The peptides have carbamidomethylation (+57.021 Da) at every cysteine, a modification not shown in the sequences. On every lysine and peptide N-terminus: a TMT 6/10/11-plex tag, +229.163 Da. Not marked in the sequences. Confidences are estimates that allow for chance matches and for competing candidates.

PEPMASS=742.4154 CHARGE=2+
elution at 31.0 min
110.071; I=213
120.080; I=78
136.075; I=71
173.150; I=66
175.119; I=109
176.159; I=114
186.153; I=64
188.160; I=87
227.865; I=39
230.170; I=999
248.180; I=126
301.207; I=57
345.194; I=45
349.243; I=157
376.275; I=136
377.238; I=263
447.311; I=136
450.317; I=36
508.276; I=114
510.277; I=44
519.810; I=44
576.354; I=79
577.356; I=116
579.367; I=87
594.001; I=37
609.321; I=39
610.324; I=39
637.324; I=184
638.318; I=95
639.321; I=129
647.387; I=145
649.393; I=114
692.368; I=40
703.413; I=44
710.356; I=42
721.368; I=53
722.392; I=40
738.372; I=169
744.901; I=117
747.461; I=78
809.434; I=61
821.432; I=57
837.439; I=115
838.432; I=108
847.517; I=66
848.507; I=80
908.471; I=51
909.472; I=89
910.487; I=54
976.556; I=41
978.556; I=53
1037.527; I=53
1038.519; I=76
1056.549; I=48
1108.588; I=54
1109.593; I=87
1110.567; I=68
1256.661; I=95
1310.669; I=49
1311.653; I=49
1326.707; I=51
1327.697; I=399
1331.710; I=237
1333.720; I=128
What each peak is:
447.311 → y2
576.354 → y3
647.387 → y4
847.517 → y6
976.556 → y7
377.238 → b1
508.276 → b2
637.324 → b3
738.372 → b4
837.439 → b5
908.471 → b6
1037.527 → b7
349.243 → a1
609.321 → a3
120.080 → F immonium
230.170 → whole tag
Match: FMETVAEKA
Estimated confidence: 0.99
Alternatives: none found
Chemical formula: C61[13C]8H112N12[15N]2O19S
Calculated mass: 1482.8158 Da
Precursor error: +0.3 ppm
Share of listed intensity explained: 39%
Backbone bonds with an ion: 7 of 8
Source protein: Clusterin (CLU, P10909)
Taxon: Homo sapiens

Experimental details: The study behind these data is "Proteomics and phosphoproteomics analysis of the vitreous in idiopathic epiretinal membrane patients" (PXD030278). The sample was sourced from Homo sapiens. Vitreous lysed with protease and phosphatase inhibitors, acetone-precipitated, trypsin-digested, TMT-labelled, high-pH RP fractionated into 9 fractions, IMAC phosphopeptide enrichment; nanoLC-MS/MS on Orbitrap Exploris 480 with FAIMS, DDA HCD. Conditions of this sample: material: vitreous humor. Cleaved with trypsin. MS instrument: Orbitrap Exploris 480 | fragmentation: HCD.